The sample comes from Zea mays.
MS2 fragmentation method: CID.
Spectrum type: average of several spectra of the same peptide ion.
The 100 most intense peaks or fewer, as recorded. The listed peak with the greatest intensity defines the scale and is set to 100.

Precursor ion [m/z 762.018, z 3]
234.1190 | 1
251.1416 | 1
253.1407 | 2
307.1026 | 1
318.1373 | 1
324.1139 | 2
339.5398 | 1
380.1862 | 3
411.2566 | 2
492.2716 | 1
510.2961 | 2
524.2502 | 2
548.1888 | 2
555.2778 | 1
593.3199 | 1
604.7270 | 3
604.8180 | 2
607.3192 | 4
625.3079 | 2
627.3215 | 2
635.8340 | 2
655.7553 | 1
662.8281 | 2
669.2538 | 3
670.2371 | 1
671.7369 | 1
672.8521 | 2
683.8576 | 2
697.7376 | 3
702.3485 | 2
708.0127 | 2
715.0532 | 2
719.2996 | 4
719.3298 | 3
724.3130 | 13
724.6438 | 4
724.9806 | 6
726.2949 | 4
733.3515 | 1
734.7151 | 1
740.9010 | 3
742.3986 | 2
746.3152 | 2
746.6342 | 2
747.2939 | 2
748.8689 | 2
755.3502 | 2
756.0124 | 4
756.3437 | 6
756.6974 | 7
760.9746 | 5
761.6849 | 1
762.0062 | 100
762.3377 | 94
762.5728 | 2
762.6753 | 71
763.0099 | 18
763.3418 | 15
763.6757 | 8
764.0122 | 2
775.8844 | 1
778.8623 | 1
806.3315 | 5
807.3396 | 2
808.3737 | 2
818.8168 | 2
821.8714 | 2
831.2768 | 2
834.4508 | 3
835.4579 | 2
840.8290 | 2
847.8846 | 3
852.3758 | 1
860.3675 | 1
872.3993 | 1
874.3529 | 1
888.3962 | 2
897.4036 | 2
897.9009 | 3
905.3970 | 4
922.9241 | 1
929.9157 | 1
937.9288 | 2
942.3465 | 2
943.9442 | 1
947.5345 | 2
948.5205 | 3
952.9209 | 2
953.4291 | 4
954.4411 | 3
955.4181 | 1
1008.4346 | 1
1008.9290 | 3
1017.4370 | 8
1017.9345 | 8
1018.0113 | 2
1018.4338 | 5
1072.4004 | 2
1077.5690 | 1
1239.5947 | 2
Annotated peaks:
b2: 251.14
b3: 380.19
b10(2+): 604.73
y11(2+): 607.32
y12-H2O(2+): 662.83
b5: 669.25
y19(3+): 724.31
y19(3+)+i: 724.64
y19(3+)+2i: 724.98
prec-H2O(3+): 756.01
prec-H2O(3+)+i: 756.34
prec(3+): 762.01
prec(3+)+i: 762.34
prec(3+)+2i: 762.68
prec(3+)+3i: 763.01
y15(2+): 808.37
y8: 834.45
y8+i: 835.46
y16(2+): 888.40
b8: 942.35
y9: 947.53
y17(2+): 952.92
y17(2+)+i: 953.43
y18-H2O(2+): 1008.43
y18-NH3(2+): 1008.93
y18(2+): 1017.44
y18(2+)+i: 1017.93
y18(2+)+2i: 1018.43
Putative peptide: IHEEC(cam)ASDEHELELTLGSSK, probability 99%
Elemental formula: C94H150N26O38S; Intensity explained: 69%; Stretches of unproven order: A6-D8, E13-K20